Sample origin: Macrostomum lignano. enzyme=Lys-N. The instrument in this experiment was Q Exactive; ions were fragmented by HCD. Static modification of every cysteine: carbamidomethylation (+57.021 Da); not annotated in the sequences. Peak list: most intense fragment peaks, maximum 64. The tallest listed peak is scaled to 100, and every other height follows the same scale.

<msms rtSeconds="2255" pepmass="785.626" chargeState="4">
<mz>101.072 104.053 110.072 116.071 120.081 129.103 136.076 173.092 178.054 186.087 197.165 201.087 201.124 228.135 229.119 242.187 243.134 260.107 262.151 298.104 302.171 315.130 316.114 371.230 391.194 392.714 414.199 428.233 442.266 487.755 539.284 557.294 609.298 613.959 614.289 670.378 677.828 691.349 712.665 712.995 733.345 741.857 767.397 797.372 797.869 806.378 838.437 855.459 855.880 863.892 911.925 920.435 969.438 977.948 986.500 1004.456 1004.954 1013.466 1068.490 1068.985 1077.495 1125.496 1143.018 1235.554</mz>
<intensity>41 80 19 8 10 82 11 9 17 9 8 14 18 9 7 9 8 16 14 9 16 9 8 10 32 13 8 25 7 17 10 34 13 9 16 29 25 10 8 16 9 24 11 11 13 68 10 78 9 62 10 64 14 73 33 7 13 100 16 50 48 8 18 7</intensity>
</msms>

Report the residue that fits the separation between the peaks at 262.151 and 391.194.
Subtraction gives 129.043, which matches the residue mass of glutamate (E) (129.043).

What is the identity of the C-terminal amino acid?
S (serine).

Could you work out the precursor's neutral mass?
Neutral mass: 3138.475 Da; formula: (m/z − 1.00728) × 4.

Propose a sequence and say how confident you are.
1. KLEADINAMQADLDEQHNEVRQAEERS, 0.99

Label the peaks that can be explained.
Q immonium 101.072, M immonium 104.053, H immonium 110.072, EA-28 internal 173.092, NA internal 186.087, EA internal 201.087, DI-28 internal 201.124, IN internal 228.135, DI internal 229.119, b2 242.187, LE internal 243.134, MQ internal 260.107, y2 262.151, EAD-18 internal 298.104, QAD internal 315.130, EAD internal 316.114, b3 371.230, y3 391.194, b7^2 392.714, ADIN internal 414.199, b8^2 428.233, b4 442.266, y8^2 487.755, b5-18 539.284, b5 557.294, y10^2 609.298, y15^3 613.959, y15^3 13C 614.289, b6 670.378, y11^2 677.828, y12-17^2 733.345, y12^2 741.857, b7-17 767.397, y13-18^2 797.372, y13-17^2 797.869, y13^2 806.378, b8-17 838.437, b8 855.459, y14^2 863.892, y15-17^2 911.925, y15^2 920.435, y16-17^2 969.438, y16^2 977.948, b9 986.500, y26^3 1004.456, y17-17^2 1004.954, y17^2 1013.466, y18-18^2 1068.490, y18-17^2 1068.985, y18^2 1077.495, y19^2 1143.018, y21^2 1235.554